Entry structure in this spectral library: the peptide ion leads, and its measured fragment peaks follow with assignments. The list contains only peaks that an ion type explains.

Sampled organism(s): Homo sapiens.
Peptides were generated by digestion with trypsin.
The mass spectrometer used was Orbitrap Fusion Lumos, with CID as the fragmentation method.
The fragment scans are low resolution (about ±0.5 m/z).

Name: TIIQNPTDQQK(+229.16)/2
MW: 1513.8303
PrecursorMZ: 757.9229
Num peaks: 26
328.17 4 b3
376.27 21 y1
456.27 6 b4
473.37 6 y6^2
504.44 12 y2
530.40 6 y7^2
552.36 10 b5-18
553.33 10 b5-17
570.36 23 b5
585.40 11 y8-18^2
594.34 24 y8^2
632.44 19 y3
650.90 55 y9^2
747.39 6 y4
748.83 10 p-18^2
848.54 5 y5
866.44 4 b8-17
883.52 8 b8
945.57 100 y6
946.50 18 y6 13C
1011.60 4 b9
1059.64 49 y7
1060.61 7 y7 13C
1122.60 3 b10-17
1139.60 10 b10
1187.68 6 y8
Probability: 99%

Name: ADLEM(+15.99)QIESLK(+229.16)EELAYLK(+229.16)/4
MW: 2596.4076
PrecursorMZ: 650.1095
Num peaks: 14
326.95 13 y3^2
376.27 90 y1
377.26 15 y1 13C
489.42 55 y2
490.38 7 y2 13C
547.74 8 y7^2
632.19 45 y12^3
723.55 11 y4
752.58 23 b11^2
817.04 10 b12^2
881.39 20 b13^2
938.17 29 b14^2
973.76 100 b15^2
1055.20 35 b16^2
Probability: 99%

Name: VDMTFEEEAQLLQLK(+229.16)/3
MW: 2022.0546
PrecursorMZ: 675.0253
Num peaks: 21
365.91 10 y4^2
376.24 100 y1
377.28 11 y1 13C
489.33 74 y2
490.28 9 y2 13C
617.38 43 y3
618.33 10 y3 13C
638.25 9 b11-18^2
647.41 39 b11^2
703.89 65 b12^2
730.47 9 y4
767.88 16 b13^2
815.57 8 b14-18^2
824.52 91 b14^2
852.37 8 b7
981.35 10 b8
1052.35 8 b9
1180.54 10 b10
1293.56 21 b11
1294.64 9 b11 13C
1406.61 8 b12
Probability: 99%